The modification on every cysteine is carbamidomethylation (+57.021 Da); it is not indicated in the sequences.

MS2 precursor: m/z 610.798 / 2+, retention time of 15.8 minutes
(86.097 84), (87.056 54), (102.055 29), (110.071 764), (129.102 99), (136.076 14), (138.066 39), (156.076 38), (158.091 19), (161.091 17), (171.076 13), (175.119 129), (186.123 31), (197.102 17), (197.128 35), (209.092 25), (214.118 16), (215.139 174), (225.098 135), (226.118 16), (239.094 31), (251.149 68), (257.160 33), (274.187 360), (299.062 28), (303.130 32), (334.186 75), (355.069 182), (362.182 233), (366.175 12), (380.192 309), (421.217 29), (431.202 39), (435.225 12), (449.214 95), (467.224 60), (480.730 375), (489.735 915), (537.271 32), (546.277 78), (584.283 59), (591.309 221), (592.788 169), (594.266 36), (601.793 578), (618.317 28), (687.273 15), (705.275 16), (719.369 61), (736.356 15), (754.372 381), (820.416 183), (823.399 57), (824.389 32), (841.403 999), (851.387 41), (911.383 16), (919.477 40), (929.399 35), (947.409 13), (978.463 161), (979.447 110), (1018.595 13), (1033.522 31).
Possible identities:
#1 ELHSYTSEVR, 99%
Chemical formula: C52H81N15O19
Matched intensity: 79%
Bond coverage: 8 of 9
Protein's organism: Nezara viridula
Precursor neutral mass: 1219.581 Da
Residues the ladder does not order: S7-E8
Assigned peaks:
(86.097 84) imm. L/I, (87.056 54) n/a, (102.055 29) a1, (110.071 764) imm. H, (129.102 99) n/a, (136.076 14) imm. Y, (138.066 39) n/a, (156.076 38) n/a, (158.091 19) y1-NH3, (161.091 17) n/a, (171.076 13) n/a, (175.119 129) y1, (186.123 31) n/a, (197.102 17) internal HS-CO, (197.128 35) n/a, (209.092 25) n/a, (214.118 16) n/a, (215.139 174) a2, (225.098 135) internal HS, (226.118 16) n/a, (239.094 31) n/a, (251.149 68) internal LH, (257.160 33) y2-NH3, (274.187 360) y2, (299.062 28) n/a, (303.130 32) n/a, (334.186 75) n/a, (355.069 182) n/a, (362.182 233) b3-H2O, (366.175 12) b6(2+), (380.192 309) b3, (421.217 29) n/a, (431.202 39) n/a, (435.225 12) n/a, (449.214 95) b4-H2O, (467.224 60) b4, (480.730 375) y8-H2O(2+), (489.735 915) y8(2+), (537.271 32) y9-H2O(2+), (546.277 78) y9(2+), (584.283 59) n/a, (591.309 221) y5, (592.788 169) n/a, (594.266 36) n/a, (601.793 578) precursor-H2O(2+), (618.317 28) n/a, (687.273 15) n/a, (705.275 16) n/a, (719.369 61) n/a, (736.356 15) y6-H2O, (754.372 381) y6, (820.416 183) n/a, (823.399 57) y7-H2O, (824.389 32) n/a, (841.403 999) y7, (851.387 41) n/a, (911.383 16) n/a, (919.477 40) n/a, (929.399 35) b8-H2O, (947.409 13) b8, (978.463 161) y8, (979.447 110) n/a, (1018.595 13) n/a, (1033.522 31) n/a.

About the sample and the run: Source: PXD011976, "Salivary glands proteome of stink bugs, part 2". Organism of origin: Nezara viridula. Proteolysis: trypsin. Mass spectrometer: Q Exactive Plus.